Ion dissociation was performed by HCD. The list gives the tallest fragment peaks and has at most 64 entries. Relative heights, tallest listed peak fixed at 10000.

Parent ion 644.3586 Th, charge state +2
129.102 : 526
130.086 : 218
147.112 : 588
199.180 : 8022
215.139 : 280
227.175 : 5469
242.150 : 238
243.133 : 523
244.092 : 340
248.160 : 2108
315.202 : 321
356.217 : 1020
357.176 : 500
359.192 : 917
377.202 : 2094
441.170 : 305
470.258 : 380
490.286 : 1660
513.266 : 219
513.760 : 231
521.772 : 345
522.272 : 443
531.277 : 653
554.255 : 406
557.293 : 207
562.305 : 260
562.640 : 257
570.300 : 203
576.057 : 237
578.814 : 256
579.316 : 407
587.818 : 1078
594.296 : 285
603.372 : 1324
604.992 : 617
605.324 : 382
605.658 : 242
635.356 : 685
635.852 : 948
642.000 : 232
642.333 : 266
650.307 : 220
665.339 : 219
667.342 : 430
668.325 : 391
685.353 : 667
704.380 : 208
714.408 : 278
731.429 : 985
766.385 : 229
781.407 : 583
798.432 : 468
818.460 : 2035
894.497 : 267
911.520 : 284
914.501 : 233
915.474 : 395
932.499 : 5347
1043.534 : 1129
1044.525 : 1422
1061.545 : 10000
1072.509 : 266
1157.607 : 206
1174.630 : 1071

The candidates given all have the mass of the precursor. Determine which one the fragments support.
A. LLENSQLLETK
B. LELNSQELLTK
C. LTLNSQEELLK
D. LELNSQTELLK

LLENSQLLETK (A).

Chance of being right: 99%
Fragment matches:
129.10: y(1)-H2O
130.09: y(1)-NH3
147.11: y(1)
199.18: a(2)
215.14: int LE-CO
227.18: b(2)
242.15: int QL
243.13: int LE
244.09: int EN
248.16: y(2)
356.22: b(3)
357.18: int LEN
359.19: y(3)-H2O
377.20: y(3)
470.26: b(4)
490.29: y(4)
522.27: y(9)-H2O²⁺
531.28: y(9)²⁺
557.29: b(5)
578.81: y(10)-H2O²⁺
587.82: y(10)²⁺
603.37: y(5)
635.36: precursor-H2O²⁺
635.85: precursor-NH3²⁺
667.34: b(6)-H2O
668.33: b(6)-NH3
685.35: b(6)
714.41: y(6)-NH3
731.43: y(6)
781.41: b(7)-NH3
798.43: b(7)
818.46: y(7)
894.50: b(8)-NH3
911.52: b(8)
915.47: y(8)-NH3
932.50: y(8)
1043.53: y(9)-H2O
1044.53: y(9)-NH3
1061.55: y(9)
1157.61: y(10)-NH3
1174.63: y(10)